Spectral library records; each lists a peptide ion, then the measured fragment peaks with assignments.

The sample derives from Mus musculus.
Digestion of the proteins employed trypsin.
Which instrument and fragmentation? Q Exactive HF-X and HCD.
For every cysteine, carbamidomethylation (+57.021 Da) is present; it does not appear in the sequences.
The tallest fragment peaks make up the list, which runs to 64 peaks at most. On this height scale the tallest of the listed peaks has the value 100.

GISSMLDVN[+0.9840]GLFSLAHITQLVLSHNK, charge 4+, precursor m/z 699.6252
(104.053,29) <immonium M>
(110.072,6) <immonium H>
(120.081,19) <immonium F>
(143.083,6)
(143.118,100) <a2>
(147.076,4) <int. SS-CO>
(171.113,42) <b2>
(175.072,6) <int. SS>
(187.108,33) <int. DV-CO>
(191.085,8) <int. SM-CO>
(201.124,7) <int. IS>
(215.103,10) <int. DV>
(217.137,15) <int. ML-CO>
(219.080,11) <int. SM>
(229.119,16) <int. LD>
(240.135,6) <b3-H2O>
(245.132,6) <int. ML>
(258.145,13) <b3>
(261.157,8) <y2>
(286.140,5) <int. N[+0.9840]GL>
(288.102,17) <int. SSM-H2O>
(303.925,6)
(306.112,12) <int. SSM>
(309.156,5)
(327.166,9) <b4-H2O>
(360.159,12) <int. MLD>
(398.215,8) <y3>
(400.220,8)
(419.192,4)
(447.193,6) <int. SMLD>
(458.207,10) <b5-H2O>
(476.217,6) <b5>
(485.247,18) <y4>
(516.210,4)
(534.222,7)
(570.331,4)
(598.333,25) <y5>
(645.375,6) <y11++>
(652.454,4)
(665.036,5) <y18+++>
(680.891,6) <y12++>
(697.399,13) <y6>
(737.434,5) <y13++>
(780.947,25) <y14++>
(797.412,4)
(797.756,5)
(810.488,6) <y7>
(830.446,4)
(830.770,4)
(845.971,4) <y15-NH3++>
(854.483,31) <y15++>
(911.024,10) <y16++>
(939.539,16) <y17++>
(988.042,7) <y18-H2O++>
(988.538,12) <y18-NH3++>
(997.049,85) <y18++>
(1039.588,14) <y9>
(1046.581,23) <y19++>
(1095.087,4) <y20-H2O++>
(1104.101,27) <y20++>
(1152.675,7) <y10>
(1160.646,11) <y21++>
(1289.738,7) <y11>
(1360.768,4) <y12>
How sure: very high

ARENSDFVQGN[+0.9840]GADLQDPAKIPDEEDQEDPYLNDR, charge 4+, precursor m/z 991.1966
(101.072,10) <immonium Q>
(110.071,9)
(120.081,13) <immonium F>
(129.103,11)
(175.119,14) <y1>
(216.473,9)
(244.093,9) <int. EN>
(290.145,6) <y2>
(297.193,10) <int. PAK>
(389.198,28) <y6++>
(404.190,18) <y3>
(410.274,9) <int. PAKI>
(410.681,6) <b7++>
(412.218,6) <int. DPAK>
(416.140,8)
(442.159,10)
(517.275,15) <y4>
(586.198,8) <int. PDEED>
(616.346,9)
(673.291,22) <b6>
(680.337,8) <y5>
(754.386,55)
(772.308,7)
(777.389,100) <y6>
(820.359,50) <b7>
(867.856,10) <y14++>
(882.453,11)
(891.431,9) <a8>
(892.418,46) <y7>
(919.428,54) <b8>
(933.427,9)
(953.485,13)
(958.324,7)
(981.960,6)
(982.440,14)
(982.920,7)
(1021.459,21) <y8>
(1047.484,28) <b9>
(1052.551,8)
(1072.494,19) <y18++>
(1104.505,11) <b10>
(1105.520,12) <b21-H2O++>
(1114.537,24) <b21++>
(1130.005,6) <y19++>
(1132.481,6) <y9-NH3>
(1149.509,8) <y9>
(1181.593,12)
(1185.533,7) <y20-NH3++>
(1186.020,9)
(1192.499,6)
(1219.533,10) <b11>
(1220.561,6) <b23++>
(1251.069,6)
(1264.544,6) <y10>
(1266.576,15)
(1308.089,6) <y22++>
(1349.612,6) <b25++>
(1367.603,7)
(1381.700,10)
(1407.622,6)
(1458.128,9) <y26++>
(1462.609,7) <b14>
(1593.677,6)
(1734.707,7) <y14>
How sure: very high